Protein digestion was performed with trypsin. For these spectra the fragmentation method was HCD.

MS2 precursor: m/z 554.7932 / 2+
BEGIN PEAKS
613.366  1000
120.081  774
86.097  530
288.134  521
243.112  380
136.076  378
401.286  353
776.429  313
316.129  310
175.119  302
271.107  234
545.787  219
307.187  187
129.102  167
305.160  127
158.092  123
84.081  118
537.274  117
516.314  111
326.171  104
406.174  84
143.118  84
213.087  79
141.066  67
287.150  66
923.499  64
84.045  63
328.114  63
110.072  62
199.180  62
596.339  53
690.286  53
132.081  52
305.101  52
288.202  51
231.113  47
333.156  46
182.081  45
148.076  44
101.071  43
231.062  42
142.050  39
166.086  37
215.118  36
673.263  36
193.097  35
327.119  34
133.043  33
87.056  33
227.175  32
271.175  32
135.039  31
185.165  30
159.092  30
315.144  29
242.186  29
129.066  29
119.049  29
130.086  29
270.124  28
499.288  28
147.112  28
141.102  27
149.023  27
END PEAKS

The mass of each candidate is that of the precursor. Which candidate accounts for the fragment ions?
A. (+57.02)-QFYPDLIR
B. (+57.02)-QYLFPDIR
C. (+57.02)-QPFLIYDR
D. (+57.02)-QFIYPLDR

A
Counting the matched b and y ions gives 9 for A, 3 for B, 2 for C and 4 for D.

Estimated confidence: probable, 85%
Peak assignments:
y5 613.366
imm. F 120.081
imm. L/I 86.097
imm. Y 136.076
y3 401.286
y6 776.429
b2-NH3 316.129
y1 175.119
parent-H2O²⁺ 545.787
y5²⁺ 307.187
a2 305.160
a1 158.092
y4 516.314
internal PDL 326.171
internal PD 213.087
y7 923.499
imm. Q-NH3 84.045
internal LI-CO 199.180
y5-NH3 596.339
b5-H2O 690.286
y2 288.202
b2 333.156
imm. Q 101.071
internal LI 227.175
y2-NH3 271.175
b2-H2O 315.144
y4-NH3 499.288